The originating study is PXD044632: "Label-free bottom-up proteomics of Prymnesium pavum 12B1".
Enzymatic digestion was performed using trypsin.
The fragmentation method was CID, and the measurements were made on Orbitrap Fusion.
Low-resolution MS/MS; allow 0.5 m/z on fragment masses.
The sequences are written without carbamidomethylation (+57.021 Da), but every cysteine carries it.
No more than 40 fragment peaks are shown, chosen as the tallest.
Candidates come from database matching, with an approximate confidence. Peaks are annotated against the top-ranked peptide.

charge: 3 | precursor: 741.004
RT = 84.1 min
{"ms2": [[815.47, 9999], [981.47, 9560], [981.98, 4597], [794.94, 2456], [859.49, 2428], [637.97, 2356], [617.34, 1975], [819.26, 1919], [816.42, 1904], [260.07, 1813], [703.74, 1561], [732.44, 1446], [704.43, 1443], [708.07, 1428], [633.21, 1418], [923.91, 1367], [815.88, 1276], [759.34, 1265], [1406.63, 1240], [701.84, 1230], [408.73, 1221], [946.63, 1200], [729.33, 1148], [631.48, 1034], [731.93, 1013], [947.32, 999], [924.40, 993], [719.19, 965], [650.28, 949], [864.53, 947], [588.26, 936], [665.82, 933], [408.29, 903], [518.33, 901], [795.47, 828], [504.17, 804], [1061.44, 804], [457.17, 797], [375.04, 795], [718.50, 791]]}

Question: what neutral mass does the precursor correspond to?
It is 2219.990 Da, since (m/z − 1.00728) × 3 gives that value.

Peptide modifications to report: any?
No.

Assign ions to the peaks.
260.07  b2 or y4^2+
375.04  b3
408.29  y7^2+
504.17  b4
518.33  y4
631.48  y5
633.21  b5
637.97  y11^2+
701.84  y12^2+
703.74  b12^2+
708.07  y18^3+
718.50  y6
759.34  y13^2+
794.94  y14^2+
815.47  y7
819.26  b7
859.49  y15^2+
923.91  y16^2+
946.63  y8
947.32  b8
981.47  y17^2+
1061.44  y18^2+
1406.63  b12

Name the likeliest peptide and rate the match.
{"VCDEEADKPCAMPSIVLMR": 0.99}

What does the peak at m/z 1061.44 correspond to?
mz=1061.44; ion=y18^2+; description=the last 18 residues (CDEEADKPCAMPSIVLMR), charge 2+